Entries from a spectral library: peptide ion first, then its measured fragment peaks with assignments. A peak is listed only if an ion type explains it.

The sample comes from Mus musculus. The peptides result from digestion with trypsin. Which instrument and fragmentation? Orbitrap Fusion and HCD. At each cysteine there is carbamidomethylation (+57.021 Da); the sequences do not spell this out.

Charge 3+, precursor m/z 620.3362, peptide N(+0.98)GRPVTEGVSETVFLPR
* peak 102.055 6 imm. E
* peak 120.081 6 imm. F
* peak 173.129 8 internal VT-28
* peak 175.119 7 y_1
* peak 189.087 9 internal SE-28
* peak 199.072 5 internal SE-18
* peak 201.123 6 internal VT
* peak 213.087 4 internal TE-18
* peak 217.083 15 internal SE
* peak 231.100 5 internal TE
* peak 255.146 11 y_2-17
* peak 272.172 35 y_2
* peak 300.119 24 internal SET-18
* peak 318.132 10 internal SET
* peak 329.159 5 b_3
* peak 385.255 28 y_3
* peak 465.760 4 y_8-18(2+)
* peak 525.277 9 b_5
* peak 532.324 100 y_4
* peak 605.792 6 b_12-18(2+)
* peak 608.312 4 b_6-18
* peak 626.328 8 b_6
* peak 631.392 32 y_5
* peak 732.441 40 y_6
* peak 755.374 10 b_7
* peak 812.395 48 b_8
* peak 843.478 4 y_7-18
* peak 861.483 12 y_7
* peak 883.467 10 a_9
* peak 911.460 40 b_9
* peak 930.518 6 y_8-18
* peak 948.516 31 y_8
* peak 998.495 8 b_10
* peak 1210.584 4 b_12-18
Confidence: 90%